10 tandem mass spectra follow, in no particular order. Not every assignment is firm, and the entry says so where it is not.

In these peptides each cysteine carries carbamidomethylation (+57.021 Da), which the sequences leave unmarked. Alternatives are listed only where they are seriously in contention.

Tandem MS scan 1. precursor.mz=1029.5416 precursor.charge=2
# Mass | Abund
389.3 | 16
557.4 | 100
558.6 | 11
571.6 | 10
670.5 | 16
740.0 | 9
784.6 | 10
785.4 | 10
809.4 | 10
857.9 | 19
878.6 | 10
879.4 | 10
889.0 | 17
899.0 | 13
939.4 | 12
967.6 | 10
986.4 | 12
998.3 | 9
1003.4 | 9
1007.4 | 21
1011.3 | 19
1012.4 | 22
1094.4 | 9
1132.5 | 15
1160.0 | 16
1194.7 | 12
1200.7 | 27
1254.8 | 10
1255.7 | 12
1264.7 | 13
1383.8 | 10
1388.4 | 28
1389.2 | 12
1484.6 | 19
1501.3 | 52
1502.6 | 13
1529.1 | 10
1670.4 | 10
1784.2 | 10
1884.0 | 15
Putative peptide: (+26.02)-EELLAEFGSGTLDLPALTR [tentative]
Annotated peaks: 389.3 = y3, 557.4 = y5, 670.5 = y6, 785.4 = y7, 1200.7 = y12, 1884.0 = b18, 878.6 = y17-H2O++, 1255.7 = b12-H2O, 558.6 = y5 isotope

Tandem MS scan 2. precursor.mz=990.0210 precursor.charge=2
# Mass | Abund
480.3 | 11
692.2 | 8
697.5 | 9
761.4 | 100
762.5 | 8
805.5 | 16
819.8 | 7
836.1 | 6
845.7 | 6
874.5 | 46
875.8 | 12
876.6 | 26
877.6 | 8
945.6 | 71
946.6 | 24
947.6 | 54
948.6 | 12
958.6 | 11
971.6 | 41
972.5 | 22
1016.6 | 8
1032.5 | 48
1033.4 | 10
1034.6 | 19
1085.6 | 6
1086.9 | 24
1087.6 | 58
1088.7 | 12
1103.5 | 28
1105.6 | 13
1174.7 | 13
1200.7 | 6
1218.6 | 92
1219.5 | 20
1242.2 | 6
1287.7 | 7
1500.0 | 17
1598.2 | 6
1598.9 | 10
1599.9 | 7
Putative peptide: (+26.02)-YAICSALAASALPALVM(+15.99)SK [fairly confident]
PTMs: an acetaldehyde adduct on the N-terminus and oxidation on M17
Share of listed intensity explained: 83%
Backbone bonds with an ion: 9 of 18
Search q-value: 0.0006
Annotated peaks: 480.3 = y4, 761.4 = y7, 874.5 = y8, 945.6 = y9, 1032.5 = y10, 1103.5 = y11, 1174.7 = y12, 692.2 = b6, 805.5 = b7, 876.6 = b8, 947.6 = b9, 1034.6 = b10, 1105.6 = b11, 1218.6 = b12, 1500.0 = b15, 1598.9 = b16, 1085.6 = y11-H2O, 1016.6 = b10-H2O, 1087.6 = b11-H2O, 1200.7 = b12-H2O, 762.5 = y7 isotope, 877.6 = b8 isotope, 946.6 = y9 isotope, 948.6 = b9 isotope, 1033.4 = y10 isotope, 1088.7 = b11-H2O isotope, 1219.5 = b12 isotope, 1599.9 = b16 isotope

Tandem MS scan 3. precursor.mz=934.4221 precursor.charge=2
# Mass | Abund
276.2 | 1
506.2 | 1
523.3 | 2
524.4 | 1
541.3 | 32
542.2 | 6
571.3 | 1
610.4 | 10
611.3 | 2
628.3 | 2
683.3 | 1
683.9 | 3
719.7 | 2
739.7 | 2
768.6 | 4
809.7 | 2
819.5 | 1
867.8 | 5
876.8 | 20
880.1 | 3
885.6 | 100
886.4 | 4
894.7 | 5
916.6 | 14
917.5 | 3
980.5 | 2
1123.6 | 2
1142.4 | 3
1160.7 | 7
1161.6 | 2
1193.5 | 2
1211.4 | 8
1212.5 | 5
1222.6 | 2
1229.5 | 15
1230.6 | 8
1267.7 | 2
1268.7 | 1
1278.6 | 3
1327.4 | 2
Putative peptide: ACTGLSGPGSGSKS(+79.97)PPATR [tentative]; alternatively ACTGLSGPGSGS(+79.97)KSPPATR [doubtful]
Annotated peaks for the first candidate: 276.2 = y2, 541.3 = y5, 1278.6 = y13, 739.7 = y15++, 768.6 = y16++, 1160.7 = b13, 1327.4 = b14, 523.3 = y5-H2O, 610.4 = y6-H3PO4, 1123.6 = y12-H3PO4, 1267.7 = y14-H3PO4, 1142.4 = b13-H2O, 1229.5 = b14-H3PO4, 885.6 = p-H3PO4++, 542.2 = y5 isotope, 1161.6 = b13 isotope, 1230.6 = b14-H3PO4 isotope, 1268.7 = y14-H3PO4 isotope

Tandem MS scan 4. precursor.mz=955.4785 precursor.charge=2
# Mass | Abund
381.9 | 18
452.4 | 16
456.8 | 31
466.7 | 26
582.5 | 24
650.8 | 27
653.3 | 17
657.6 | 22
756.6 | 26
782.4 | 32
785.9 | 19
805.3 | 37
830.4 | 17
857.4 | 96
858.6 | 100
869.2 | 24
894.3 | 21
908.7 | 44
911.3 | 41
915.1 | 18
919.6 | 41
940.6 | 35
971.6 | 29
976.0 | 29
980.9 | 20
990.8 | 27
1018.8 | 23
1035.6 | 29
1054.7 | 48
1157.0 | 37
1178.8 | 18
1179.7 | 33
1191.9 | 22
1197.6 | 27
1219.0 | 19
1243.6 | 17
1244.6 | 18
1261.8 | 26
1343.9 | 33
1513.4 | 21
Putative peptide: GVNPSLVSWLTTM(+15.99)M(+31.99)GLR [doubtful]
Annotated peaks: 756.6 = y6, 857.4 = y7, 1157.0 = y9, 1243.6 = y10, 940.6 = b9, 1035.6 = b10-H2O

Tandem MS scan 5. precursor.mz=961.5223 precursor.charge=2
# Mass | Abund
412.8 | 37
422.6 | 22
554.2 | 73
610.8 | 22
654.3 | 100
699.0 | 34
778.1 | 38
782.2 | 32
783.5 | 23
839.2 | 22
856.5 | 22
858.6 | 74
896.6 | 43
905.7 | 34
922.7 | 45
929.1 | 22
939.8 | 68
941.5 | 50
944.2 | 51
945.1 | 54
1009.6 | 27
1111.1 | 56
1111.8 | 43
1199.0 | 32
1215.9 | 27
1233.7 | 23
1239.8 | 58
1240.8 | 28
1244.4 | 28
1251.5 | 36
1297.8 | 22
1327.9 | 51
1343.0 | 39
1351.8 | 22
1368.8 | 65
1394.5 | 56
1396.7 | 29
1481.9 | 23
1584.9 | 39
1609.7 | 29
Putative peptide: (+26.02)-LTSLLEETLNKFNFAR [leaning]
Annotated peaks: 654.3 = y5, 782.2 = y6, 896.6 = y7, 1009.6 = y8, 1239.8 = y10, 1368.8 = y11, 1481.9 = y12, 554.2 = b5, 839.2 = b14++, 1351.8 = y11-NH3, 1240.8 = y10 isotope

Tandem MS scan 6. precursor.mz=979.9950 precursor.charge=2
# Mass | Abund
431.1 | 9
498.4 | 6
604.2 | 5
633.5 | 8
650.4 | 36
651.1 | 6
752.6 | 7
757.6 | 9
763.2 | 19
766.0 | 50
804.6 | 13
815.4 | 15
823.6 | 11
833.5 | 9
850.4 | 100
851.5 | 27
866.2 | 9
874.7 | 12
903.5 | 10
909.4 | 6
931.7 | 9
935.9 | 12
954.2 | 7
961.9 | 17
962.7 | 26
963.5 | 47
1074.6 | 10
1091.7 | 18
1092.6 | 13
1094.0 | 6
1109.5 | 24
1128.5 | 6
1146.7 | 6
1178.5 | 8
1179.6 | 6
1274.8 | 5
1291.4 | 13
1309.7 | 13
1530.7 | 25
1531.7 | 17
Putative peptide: VTIDPENNLISIW(+31.99)NNGK [doubtful]
Annotated peaks: 650.4 = y5, 763.2 = y6, 850.4 = y7, 963.5 = y8, 1530.7 = y13, 766.0 = y13++, 823.6 = y14++, 1109.5 = b10, 1309.7 = b12, 1091.7 = b10-H2O, 498.4 = a5, 851.5 = y7 isotope, 1092.6 = b10-H2O isotope, 1531.7 = y13 isotope

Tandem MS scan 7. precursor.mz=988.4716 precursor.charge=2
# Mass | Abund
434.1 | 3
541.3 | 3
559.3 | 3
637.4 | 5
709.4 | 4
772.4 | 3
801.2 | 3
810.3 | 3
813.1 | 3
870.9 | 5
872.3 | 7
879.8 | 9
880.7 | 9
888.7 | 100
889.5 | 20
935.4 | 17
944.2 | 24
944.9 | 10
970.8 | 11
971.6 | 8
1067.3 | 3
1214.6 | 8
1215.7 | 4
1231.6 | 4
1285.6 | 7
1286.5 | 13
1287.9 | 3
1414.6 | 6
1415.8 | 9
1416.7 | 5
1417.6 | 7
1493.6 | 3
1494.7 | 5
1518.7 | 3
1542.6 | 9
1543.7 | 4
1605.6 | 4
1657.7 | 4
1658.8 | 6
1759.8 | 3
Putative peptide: GSPW(+31.99)VSVVDRVAEQDTQA [fairly confident]
PTMs: dioxidation on W4
Elemental formula: C83H130N24O32
Share of listed intensity explained: 32%
Backbone bonds with an ion: 9 of 17
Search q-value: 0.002
Annotated peaks: 434.1 = y4, 1231.6 = y11, 1417.6 = y13, 709.4 = y13++, 559.3 = b5, 1214.6 = b11, 1285.6 = b12, 1414.6 = b13, 1542.6 = b14, 1657.7 = b15, 879.8 = b16++, 944.2 = b17++, 541.3 = b5-H2O, 935.4 = b17-NH3++ or b17-H2O++, 1215.7 = b11 isotope, 1543.7 = b14 isotope

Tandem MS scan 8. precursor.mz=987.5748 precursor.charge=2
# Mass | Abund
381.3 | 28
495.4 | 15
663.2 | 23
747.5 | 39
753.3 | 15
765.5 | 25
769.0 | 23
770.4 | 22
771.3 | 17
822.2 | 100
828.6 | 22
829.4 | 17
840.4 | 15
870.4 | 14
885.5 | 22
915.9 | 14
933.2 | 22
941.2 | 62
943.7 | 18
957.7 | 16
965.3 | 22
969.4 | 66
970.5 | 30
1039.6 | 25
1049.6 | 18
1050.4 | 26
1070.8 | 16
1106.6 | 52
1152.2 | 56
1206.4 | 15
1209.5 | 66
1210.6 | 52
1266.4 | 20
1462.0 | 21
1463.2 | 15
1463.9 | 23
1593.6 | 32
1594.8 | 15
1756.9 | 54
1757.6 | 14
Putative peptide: (+26.02)-IAGAGLLFVGGGIGGTILYAK [tentative]
Annotated peaks: 381.3 = y3, 765.5 = y7, 822.2 = y8, 1049.6 = y11, 1106.6 = y12, 769.0 = b8, 1039.6 = b12, 1209.5 = b14, 1266.4 = b15, 1593.6 = b18, 1756.9 = b19, 840.4 = a9, 1210.6 = b14 isotope

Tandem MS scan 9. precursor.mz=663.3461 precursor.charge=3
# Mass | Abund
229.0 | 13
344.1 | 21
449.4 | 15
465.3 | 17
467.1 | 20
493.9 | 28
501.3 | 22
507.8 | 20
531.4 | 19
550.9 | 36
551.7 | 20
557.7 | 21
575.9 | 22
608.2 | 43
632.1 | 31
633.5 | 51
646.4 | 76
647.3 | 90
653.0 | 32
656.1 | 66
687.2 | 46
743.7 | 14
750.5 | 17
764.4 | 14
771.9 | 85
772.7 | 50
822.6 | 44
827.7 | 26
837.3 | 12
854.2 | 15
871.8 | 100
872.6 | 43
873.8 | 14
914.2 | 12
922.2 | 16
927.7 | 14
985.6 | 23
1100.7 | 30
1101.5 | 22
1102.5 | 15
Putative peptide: unidentified

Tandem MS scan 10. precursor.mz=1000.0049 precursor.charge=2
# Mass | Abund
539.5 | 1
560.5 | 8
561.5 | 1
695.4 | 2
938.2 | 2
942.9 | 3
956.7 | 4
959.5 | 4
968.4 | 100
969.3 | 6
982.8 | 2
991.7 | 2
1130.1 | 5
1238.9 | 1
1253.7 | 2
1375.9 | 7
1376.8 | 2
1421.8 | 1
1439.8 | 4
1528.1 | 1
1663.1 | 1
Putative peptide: (+42.01)-RQEQIQAM(+15.99)PLADSQAVR [doubtful]
Annotated peaks: 560.5 = y5, 956.7 = y9, 1439.8 = b12, 1421.8 = b12-H2O, 561.5 = y5 isotope

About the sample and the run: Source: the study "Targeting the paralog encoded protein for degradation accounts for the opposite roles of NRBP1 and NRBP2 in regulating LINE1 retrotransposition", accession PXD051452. The specimen is from Homo sapiens. enzyme=trypsin. Fragment masses are of low resolution, good to about 0.5 m/z.